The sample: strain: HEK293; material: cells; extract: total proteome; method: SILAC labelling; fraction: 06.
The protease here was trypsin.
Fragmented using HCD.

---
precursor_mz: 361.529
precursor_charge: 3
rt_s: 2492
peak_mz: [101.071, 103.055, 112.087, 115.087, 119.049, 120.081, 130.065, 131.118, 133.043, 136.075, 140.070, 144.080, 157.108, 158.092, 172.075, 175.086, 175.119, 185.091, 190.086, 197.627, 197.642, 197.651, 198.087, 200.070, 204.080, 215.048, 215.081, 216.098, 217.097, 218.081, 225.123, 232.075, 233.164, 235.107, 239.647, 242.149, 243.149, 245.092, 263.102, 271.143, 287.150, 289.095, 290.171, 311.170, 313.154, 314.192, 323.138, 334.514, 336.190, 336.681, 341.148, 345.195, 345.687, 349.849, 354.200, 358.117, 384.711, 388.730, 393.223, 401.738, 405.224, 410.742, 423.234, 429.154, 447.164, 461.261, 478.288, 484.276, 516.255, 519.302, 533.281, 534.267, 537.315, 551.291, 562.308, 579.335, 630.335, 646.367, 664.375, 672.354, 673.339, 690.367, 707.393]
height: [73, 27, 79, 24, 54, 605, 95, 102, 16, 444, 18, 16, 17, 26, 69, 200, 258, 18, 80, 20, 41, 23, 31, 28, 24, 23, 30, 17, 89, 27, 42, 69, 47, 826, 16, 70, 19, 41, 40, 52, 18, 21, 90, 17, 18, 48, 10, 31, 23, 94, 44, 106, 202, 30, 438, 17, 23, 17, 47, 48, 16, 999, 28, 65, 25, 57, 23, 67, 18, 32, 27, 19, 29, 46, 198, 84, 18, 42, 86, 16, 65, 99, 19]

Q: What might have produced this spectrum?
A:
* DFLQTFRR 99%

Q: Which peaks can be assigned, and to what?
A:
101.071: immonium Q
112.087: immonium R-NH3
120.081: immonium F
157.108: y1-H2O
158.092: y1-NH3
175.119: y1
235.107: a2
239.647: y3 2+
242.149: internal LQ
245.092: b2-H2O
263.102: b2
290.171: y4 2+
314.192: y2-NH3
345.195: y5-H2O 2+
345.687: y5-NH3 2+
354.200: y5 2+
401.738: y6-H2O 2+
405.224: internal TFR
410.742: y6 2+
461.261: y3-NH3
478.288: y3
484.276: y7 2+
533.281: internal QTFR
562.308: y4-NH3
579.335: y4
690.367: y5-NH3
707.393: y5

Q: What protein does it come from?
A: Mitochondrial ribosome-associated GTPase 1 (MTG1, Q9BT17), residues 304 to 311.